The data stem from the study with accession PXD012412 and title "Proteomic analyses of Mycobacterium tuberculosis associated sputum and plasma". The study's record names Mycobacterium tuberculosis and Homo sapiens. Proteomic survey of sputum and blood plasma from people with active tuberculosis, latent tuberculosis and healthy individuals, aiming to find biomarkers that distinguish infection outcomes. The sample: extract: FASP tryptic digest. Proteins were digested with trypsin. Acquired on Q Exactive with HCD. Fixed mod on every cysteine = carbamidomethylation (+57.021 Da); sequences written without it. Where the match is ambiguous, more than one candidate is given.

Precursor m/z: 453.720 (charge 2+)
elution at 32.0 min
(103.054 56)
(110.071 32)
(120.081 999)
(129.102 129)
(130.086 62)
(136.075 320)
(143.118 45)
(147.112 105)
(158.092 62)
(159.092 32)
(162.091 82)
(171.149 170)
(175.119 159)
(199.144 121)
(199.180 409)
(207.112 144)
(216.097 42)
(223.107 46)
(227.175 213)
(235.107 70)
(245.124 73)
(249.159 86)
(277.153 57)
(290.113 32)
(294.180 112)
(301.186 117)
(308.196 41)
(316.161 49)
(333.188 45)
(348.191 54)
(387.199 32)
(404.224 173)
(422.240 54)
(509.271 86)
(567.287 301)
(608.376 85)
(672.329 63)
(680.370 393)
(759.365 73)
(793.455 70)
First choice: FSYSGAFK, probability 99%
Mods: none
Elemental formula: C44H59N9O12
Intensity explained: 45%
Source protein: Lactotransferrin (LTF, P02788)
Location: 209-216
Neutral mass: 905.425 Da
Specificity: one end was not made by the enzyme
Interpreted peaks:
ion	m/z
Imm-F	120.08
Imm-Y	136.08
a2	207.11
y1-H2O	129.10
y2	294.18
y1	147.11
y5	509.27
y7	759.37
b2	235.11
y6	672.33
y1-NH3	130.09
y2-NH3	277.15
y3-NH3	348.19
y4	422.24
int. SGA	216.10